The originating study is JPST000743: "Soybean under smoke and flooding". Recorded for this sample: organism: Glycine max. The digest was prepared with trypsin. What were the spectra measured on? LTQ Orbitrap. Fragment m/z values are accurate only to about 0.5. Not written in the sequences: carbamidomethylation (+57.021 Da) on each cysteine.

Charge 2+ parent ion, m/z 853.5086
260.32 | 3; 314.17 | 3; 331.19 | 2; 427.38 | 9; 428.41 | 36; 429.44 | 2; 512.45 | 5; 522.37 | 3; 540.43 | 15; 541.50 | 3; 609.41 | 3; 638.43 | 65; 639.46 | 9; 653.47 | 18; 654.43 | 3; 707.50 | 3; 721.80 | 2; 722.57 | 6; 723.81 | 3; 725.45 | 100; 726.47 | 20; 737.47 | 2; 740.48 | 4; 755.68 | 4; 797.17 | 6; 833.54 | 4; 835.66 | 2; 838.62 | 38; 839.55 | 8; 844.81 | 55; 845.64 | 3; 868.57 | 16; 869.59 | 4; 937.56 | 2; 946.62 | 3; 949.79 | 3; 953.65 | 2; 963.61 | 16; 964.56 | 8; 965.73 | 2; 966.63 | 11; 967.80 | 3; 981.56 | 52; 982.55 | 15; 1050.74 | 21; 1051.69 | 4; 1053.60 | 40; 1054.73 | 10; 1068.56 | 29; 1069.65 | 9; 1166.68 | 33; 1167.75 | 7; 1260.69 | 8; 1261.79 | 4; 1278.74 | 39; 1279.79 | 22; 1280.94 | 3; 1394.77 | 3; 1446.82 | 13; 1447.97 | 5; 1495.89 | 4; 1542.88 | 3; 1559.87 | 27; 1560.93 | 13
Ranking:
1. LPTDILSQISPLPALK, 0.99
PTMs: none; Molecular formula: C79H136N18O23; Monoisotopic mass: 1705.0026 Da; Precursor error: +0.0 ppm; Matched intensity: 91%; Bonds covered: 14 of 15; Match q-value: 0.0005
Peak labels: 260.32 y2 | 331.19 y3 | 428.41 y4 | 638.43 y6 | 725.45 y7 | 838.62 y8 | 966.63 y9 | 1053.60 y10 | 1166.68 y11 | 1279.79 y12 | 1394.77 y13 | 1495.89 y14 | 797.17 y15++ | 427.38 b4 | 540.43 b5 | 653.47 b6 | 740.48 b7 | 868.57 b8 | 981.56 b9 | 1068.56 b10 | 1278.74 b12 | 1446.82 b14 | 1559.87 b15 | 314.17 y3-NH3 | 707.50 y7-H2O | 522.37 b5-H2O | 722.57 b7-H2O | 963.61 b9-H2O | 1260.69 b12-H2O | 1542.88 b15-NH3 | 512.45 a5 | 953.65 a9 | 844.81 parent-H2O++ | 429.44 y4 M+1 | 639.46 y6 M+1 | 654.43 b6 M+1 | 726.47 y7 M+1 | 839.55 y8 M+1 | 869.59 b8 M+1 | 967.80 y9 M+1 | 982.55 b9 M+1 | 1054.73 y10 M+1 | 1069.65 b10 M+1 | 1167.75 y11 M+1 | 1280.94 y12 M+1 | 1447.97 b14 M+1 | 1560.93 b15 M+1